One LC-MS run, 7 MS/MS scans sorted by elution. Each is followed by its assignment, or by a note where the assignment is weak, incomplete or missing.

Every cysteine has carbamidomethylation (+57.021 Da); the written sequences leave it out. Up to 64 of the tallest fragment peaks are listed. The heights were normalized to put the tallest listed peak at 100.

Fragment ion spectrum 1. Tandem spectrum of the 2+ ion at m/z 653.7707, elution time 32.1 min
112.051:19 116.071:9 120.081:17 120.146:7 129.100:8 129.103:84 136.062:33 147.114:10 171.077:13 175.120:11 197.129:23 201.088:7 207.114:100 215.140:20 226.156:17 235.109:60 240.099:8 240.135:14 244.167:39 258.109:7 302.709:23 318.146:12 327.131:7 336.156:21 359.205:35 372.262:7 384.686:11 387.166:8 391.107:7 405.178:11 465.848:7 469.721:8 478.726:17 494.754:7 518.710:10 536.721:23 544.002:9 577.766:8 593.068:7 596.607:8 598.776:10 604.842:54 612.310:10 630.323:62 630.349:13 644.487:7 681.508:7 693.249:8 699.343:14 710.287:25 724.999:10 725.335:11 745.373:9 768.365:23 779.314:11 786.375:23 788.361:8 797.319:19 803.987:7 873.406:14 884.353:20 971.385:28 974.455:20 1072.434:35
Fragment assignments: 175.120 -> y1; 359.205 -> y3; 630.323 -> y6; 797.319 -> y7; 884.353 -> y8; 971.385 -> y9; 1072.434 -> y10; 536.721 -> y10(2+); 235.109 -> b2; 336.156 -> b3; 612.310 -> y6-H2O; 699.343 -> y7-H3PO4; 779.314 -> y7-H2O; 786.375 -> y8-H3PO4; 873.406 -> y9-H3PO4; 974.455 -> y10-H3PO4; 318.146 -> b3-H2O; 405.178 -> b4-H2O; 207.114 -> a2; 120.081 -> imm. F
Top candidate: SFTSSS[+79.9663]PSSPSR
How sure: more likely than not
Other possibilities: SFTSSSPSS[+79.9663]PSR (less likely)
Positional isomers that this scan does not fully resolve.
Precursor neutral mass: 1305.527 Da

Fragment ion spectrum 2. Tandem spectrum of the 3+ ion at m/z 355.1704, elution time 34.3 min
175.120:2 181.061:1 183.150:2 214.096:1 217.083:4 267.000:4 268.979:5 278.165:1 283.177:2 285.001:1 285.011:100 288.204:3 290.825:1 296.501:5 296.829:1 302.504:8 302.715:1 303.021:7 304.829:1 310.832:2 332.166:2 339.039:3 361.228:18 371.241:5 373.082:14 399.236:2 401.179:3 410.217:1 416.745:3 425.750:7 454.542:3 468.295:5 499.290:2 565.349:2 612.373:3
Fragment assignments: 175.120 -> y1; 288.204 -> y2; 332.166 -> y5(2+); 410.217 -> y6(2+); 401.179 -> b3; 371.241 -> y3-H3PO4; 468.295 -> y4-H3PO4; 565.349 -> y5-H3PO4; 283.177 -> y5-H3PO4(2+); 361.228 -> y6-H3PO4(2+); 425.750 -> y7-H3PO4(2+); 217.083 -> a2
Top candidate: DERPPT[+79.9663]LR
How sure: almost certain
Other possibilities: -
Matched intensity: 24%
Bonds covered: 4 of 7
Precursor neutral mass: 1062.489 Da
Order not shown by the fragments: D1-E2, P4-T6

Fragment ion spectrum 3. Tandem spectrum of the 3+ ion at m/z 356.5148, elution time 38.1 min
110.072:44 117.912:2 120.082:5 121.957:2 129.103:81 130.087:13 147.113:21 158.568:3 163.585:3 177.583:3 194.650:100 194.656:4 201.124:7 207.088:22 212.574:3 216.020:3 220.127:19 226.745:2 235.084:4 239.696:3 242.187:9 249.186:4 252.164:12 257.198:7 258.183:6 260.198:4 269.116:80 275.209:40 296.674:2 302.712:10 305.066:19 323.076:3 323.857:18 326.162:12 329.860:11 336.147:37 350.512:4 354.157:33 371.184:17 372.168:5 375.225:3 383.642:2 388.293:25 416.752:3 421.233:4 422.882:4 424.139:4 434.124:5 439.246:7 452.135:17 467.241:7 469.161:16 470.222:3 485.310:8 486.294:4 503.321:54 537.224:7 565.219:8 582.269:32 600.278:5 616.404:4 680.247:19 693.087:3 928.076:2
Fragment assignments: 147.113 -> y1; 275.209 -> y2; 388.293 -> y3; 194.650 -> y3(2+); 503.321 -> y4; 252.164 -> y4(2+); 616.404 -> y5; 305.066 -> b2; 452.135 -> b3; 565.219 -> b4; 680.247 -> b5; 129.103 -> y1-H2O; 130.087 -> y1-NH3; 257.198 -> y2-H2O; 258.183 -> y2-NH3; 485.310 -> y4-H2O; 486.294 -> y4-NH3; 416.752 -> y7-H3PO4(2+); 207.088 -> b2-H3PO4; 354.157 -> b3-H3PO4; 434.124 -> b3-H2O; 177.583 -> b3-H3PO4(2+); 467.241 -> b4-H3PO4; 582.269 -> b5-H3PO4; 424.139 -> a3; 537.224 -> a4; 323.857 -> precursor-H3PO4(3+); 350.512 -> precursor-H2O(3+); 242.187 -> internal LK; 110.072 -> imm. H; 120.082 -> imm. F
Top candidate: HS[+79.9663]FIDLKK
How sure: almost certain
Other possibilities: -
Matched intensity: 69%
Bonds covered: 6 of 7
Precursor neutral mass: 1066.523 Da
Order not shown by the fragments: H1-S2

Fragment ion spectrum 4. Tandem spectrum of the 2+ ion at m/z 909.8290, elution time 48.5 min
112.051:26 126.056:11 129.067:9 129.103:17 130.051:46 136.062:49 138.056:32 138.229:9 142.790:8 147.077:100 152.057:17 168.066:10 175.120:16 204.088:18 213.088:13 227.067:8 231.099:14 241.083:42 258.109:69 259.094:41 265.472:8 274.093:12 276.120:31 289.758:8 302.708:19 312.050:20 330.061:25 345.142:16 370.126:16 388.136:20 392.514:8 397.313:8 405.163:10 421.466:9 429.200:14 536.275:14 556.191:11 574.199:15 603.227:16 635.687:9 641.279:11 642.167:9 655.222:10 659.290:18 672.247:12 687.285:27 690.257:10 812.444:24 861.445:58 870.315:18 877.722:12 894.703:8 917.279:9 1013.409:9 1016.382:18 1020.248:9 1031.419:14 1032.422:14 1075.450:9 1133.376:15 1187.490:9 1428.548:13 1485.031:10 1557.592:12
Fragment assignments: 147.077 -> y1; 276.120 -> y2; 405.163 -> y3; 917.279 -> y7; 259.094 -> b2; 388.136 -> b3; 574.199 -> b5; 687.285 -> b6; 1031.419 -> b9; 129.067 -> y1-H2O; 130.051 -> y1-NH3; 258.109 -> y2-H2O; 603.227 -> y5-H3PO4; 690.257 -> y6-H3PO4; 241.083 -> b2-H2O; 370.126 -> b3-H2O; 556.191 -> b5-H2O; 1013.409 -> b9-H2O; 231.099 -> a2; 659.290 -> a6; 345.142 -> internal SQE; 429.200 -> internal EEGI; 1032.422 -> b9 isotope
Top candidate: EEEEGISQESS[+79.9663]EEEQ
How sure: more likely than not
Other possibilities: EEEEGISQES[+79.9663]SEEEQ (less likely)
Positional isomers that this scan does not fully resolve.
Precursor neutral mass: 1817.643 Da

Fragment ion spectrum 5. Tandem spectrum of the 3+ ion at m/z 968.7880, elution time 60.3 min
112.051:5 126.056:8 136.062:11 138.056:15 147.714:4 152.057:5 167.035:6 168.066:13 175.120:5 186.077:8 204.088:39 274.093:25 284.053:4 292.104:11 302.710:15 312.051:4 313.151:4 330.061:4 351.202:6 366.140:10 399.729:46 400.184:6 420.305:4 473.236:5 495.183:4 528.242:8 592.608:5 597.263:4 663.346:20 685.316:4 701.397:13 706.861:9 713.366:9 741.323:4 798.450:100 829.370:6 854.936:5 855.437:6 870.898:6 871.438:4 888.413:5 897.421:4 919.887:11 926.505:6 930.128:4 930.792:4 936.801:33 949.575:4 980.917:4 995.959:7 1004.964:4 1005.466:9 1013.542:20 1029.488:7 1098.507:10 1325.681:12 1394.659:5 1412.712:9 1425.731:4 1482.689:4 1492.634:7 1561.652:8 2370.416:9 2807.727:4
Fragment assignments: 175.120 -> y1; 701.397 -> y7; 351.202 -> y7(2+); 798.450 -> y8; 399.729 -> y8(2+); 926.505 -> y9; 1013.542 -> y10; 1325.681 -> y13; 663.346 -> y13(2+); 1412.712 -> y14; 706.861 -> y14(2+); 854.936 -> y17(2+); 473.236 -> b4; 685.316 -> b6; 829.370 -> b8; 1029.488 -> b10; 1492.634 -> b14; 1098.507 -> b11-H3PO4; 1394.659 -> b14-H3PO4; 1561.652 -> b15-H2O; 897.421 -> b18-H3PO4(2+); 980.917 -> b19-H2O(2+); 1004.964 -> b20-H3PO4(2+); 313.151 -> internal QSP; 400.184 -> internal QSPS; 528.242 -> internal PSQSQ; 855.437 -> y17(2+) isotope
Top candidate: TKDQPDGSSLS[+79.9663]PAQSPSQSQPPAASSLR
How sure: highly likely
Other possibilities: -
Matched intensity: 51%
Bonds covered: 12 of 27
Precursor neutral mass: 2903.342 Da
Order not shown by the fragments: T1-Q4, P5-D6, G7-S8, S9-L10, P12-Q14, P16-Q18, P22-L27

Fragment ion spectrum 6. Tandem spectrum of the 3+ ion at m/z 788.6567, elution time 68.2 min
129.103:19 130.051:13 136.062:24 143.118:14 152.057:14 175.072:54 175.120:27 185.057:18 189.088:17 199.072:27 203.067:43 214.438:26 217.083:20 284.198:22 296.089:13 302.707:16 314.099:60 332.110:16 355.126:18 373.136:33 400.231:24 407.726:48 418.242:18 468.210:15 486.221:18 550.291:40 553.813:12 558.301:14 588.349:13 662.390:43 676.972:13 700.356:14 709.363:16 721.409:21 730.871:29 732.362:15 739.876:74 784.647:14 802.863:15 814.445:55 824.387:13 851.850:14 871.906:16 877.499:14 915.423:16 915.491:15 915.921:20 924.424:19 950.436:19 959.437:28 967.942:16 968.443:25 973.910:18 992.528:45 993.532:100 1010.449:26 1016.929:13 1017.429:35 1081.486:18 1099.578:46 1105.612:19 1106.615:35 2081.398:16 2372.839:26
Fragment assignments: 175.120 -> y1; 418.242 -> y3; 588.349 -> y5; 814.445 -> y7; 407.726 -> y7(2+); 915.491 -> y8; 1099.578 -> y10; 550.291 -> y10(2+); 1016.929 -> y18(2+); 203.067 -> b2; 332.110 -> b3; 400.231 -> y3-H2O; 924.424 -> y17-H3PO4(2+); 967.942 -> y18-H3PO4(2+); 185.057 -> b2-H2O; 314.099 -> b3-H2O; 175.072 -> a2; 968.443 -> y18-H3PO4(2+) isotope
Top candidate: DSESSNDDTS[+79.9663]FPSTPEGIKDR
How sure: about even
Other possibilities: DSESSNDDT[+79.9663]SFPSTPEGIKDR (less likely); DSESS[+79.9663]NDDTSFPSTPEGIKDR (less likely)
Positional isomers that this scan does not fully resolve.
Precursor neutral mass: 2362.948 Da

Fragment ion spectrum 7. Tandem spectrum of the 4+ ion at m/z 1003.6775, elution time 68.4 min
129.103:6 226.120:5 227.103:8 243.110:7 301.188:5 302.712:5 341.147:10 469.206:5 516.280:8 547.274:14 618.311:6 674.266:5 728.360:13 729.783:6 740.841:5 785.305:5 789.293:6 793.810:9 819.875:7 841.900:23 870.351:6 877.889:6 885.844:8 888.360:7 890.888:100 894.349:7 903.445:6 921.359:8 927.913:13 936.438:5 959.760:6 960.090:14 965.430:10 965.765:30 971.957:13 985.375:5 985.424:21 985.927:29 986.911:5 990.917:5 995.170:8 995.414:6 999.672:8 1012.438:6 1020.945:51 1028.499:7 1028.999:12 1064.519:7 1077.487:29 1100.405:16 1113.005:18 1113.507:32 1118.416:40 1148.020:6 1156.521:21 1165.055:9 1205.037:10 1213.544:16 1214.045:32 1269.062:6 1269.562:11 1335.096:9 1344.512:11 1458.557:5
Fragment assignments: 301.188 -> y3; 516.280 -> y5; 728.360 -> y7; 740.841 -> y14(2+); 819.875 -> y16(2+); 927.913 -> y18(2+); 985.424 -> y19(2+); 1020.945 -> y20(2+); 1077.487 -> y21(2+); 1113.005 -> y22(2+); 1156.521 -> y23(2+); 1213.544 -> y24(2+); 965.430 -> y28(3+); 674.266 -> b6; 789.293 -> b7; 888.360 -> b8; 1118.416 -> b10; 1344.512 -> b12; 1458.557 -> b13; 729.783 -> b13(2+); 793.810 -> b14(2+); 894.349 -> b16(2+); 129.103 -> y1-H2O; 936.438 -> y19-H3PO4(2+); 971.957 -> y20-H3PO4(2+); 1012.438 -> y20-NH3(2+); 1028.499 -> y21-H3PO4(2+); 1205.037 -> y24-NH3(2+); 1269.062 -> y25-NH3(2+); 870.351 -> b8-H2O; 985.375 -> b9-H2O; 1100.405 -> b10-H2O; 785.305 -> b14-NH3(2+); 885.844 -> b16-NH3(2+); 921.359 -> b17-NH3(2+); 227.103 -> internal PE; 243.110 -> internal NQ; 341.147 -> internal PEN; 469.206 -> internal PENQ; 965.765 -> y28(3+) isotope; 985.927 -> y19(2+) isotope; 1028.999 -> y21-H3PO4(2+) isotope; 1113.507 -> y22(2+) isotope; 1214.045 -> y24(2+) isotope; 1269.562 -> y25-NH3(2+) isotope
Top candidate: EDEKGDDVDDPENQNSALADTDASGGLTKES[+79.9663]PDTNGPK
How sure: more likely than not
Other possibilities: EDEKGDDVDDPENQNSALADTDASGGLT[+79.9663]KESPDTNGPK (less likely)
Positional isomers that this scan does not fully resolve.
Precursor neutral mass: 4010.681 Da

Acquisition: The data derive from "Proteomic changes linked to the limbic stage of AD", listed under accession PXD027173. Taxon: Homo sapiens. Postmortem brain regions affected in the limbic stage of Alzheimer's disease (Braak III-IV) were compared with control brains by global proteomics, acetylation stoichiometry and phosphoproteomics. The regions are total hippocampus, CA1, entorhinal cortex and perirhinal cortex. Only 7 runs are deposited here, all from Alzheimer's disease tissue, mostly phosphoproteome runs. Recorded for this sample: material: brain tissue, perirhinal cortex; clinical group: Alzheimer's disease (Braak stage III-IV); extract: Fe(III)-IMAC phosphopeptide enrichment. The peptides come from proteins digested with trypsin. Peptides were fragmented with HCD and the spectra were recorded on Q Exactive HF.